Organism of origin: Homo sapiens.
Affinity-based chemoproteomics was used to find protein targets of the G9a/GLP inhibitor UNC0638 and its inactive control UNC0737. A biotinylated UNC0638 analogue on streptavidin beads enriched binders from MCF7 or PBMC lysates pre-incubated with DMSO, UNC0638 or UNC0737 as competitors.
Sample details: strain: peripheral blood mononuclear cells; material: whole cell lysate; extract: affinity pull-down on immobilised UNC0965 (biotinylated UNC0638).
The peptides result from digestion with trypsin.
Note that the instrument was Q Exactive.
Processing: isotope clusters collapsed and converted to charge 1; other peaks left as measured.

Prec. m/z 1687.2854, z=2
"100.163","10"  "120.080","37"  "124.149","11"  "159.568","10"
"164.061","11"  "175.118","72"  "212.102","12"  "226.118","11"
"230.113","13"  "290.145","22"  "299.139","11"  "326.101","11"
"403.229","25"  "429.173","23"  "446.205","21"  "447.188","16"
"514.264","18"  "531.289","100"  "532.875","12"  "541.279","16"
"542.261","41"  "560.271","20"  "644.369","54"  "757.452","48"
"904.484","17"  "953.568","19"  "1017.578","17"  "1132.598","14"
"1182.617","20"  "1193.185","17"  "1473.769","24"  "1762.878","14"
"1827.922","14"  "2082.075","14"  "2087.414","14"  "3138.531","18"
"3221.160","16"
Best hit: QTFSISSMSENGYDPQQNLNDLM[Oxidation]LLQLDR, 90%
Chemical formula: C142H225N39O52S2
Share of listed intensity explained: 64%
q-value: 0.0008
Protein match: Azurocidin (AZU1, P20160)
Protein's organism: Homo sapiens
Order not shown by the fragments: Q1-T2, F3-Q17, N18-N20
Peaks accounted for: 531.29 = y4 | 175.12 = y1 | 644.37 = y5 | 757.45 = y6 | 120.08 = immonium F | 403.23 = y3 | 1473.77 = y12 | 290.15 = y2 | 446.21 = b4-H2O | 560.27 = b5-NH3 | 514.26 = y4-NH3 | 904.48 = y7 | 1017.58 = y8 | 447.19 = b4-NH3 | 1132.60 = y9 | 230.11 = b2 | 212.10 = b2-H2O | 226.12 = internal PQ